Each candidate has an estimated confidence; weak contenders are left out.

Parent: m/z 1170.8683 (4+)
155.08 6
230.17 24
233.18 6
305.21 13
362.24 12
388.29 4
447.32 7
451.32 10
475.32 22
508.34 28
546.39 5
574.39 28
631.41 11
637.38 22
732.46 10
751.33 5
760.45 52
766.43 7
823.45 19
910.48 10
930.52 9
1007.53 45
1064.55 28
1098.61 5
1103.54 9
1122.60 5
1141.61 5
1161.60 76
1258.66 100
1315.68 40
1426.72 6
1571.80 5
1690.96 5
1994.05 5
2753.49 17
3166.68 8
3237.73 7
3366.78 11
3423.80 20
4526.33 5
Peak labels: int(GP) = 155.08, whole tag = 305.21, b1 = 362.24, a2 = 447.32, y1 = 451.32, b2 = 475.32, y2 = 508.34, a3 = 546.39, b3 = 574.39, b4 = 631.41, y3 = 637.38, a5 = 732.46, b5 = 760.45, y4 = 766.43, y5 = 823.45, y6 = 910.48, b7 = 930.52, y7 = 1007.53, y8 = 1064.55, b27+++ = 1122.60, b28+++ = 1141.61, y9 = 1161.60, b11 = 1258.66, y11 = 1315.68, y12-NH3 = 1426.72, y14 = 1571.80, b12 = 1690.96, b20 = 2753.49, b25 = 3166.68, b26 = 3237.73
Shortlist: {"[TMTpro]-GLVGEP[Oxidation]GP[Oxidation]AGSK[TMTpro]GESGNK[TMTpro]GEP[Oxidation]GSVGAQGPPGPSGEEGK[TMTpro]": "70%"}
Precursor neutral mass: 4679.444 Da

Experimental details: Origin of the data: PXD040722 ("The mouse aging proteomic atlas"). Organism of origin: Mus musculus. Experimental condition: strain: C57BL/6J; genotype: wild type; mixed in run: ages 6, 15, 24 and 30 months. The digestion used trypsin. The mass spectrometer used for acquisition was Orbitrap Fusion Lumos.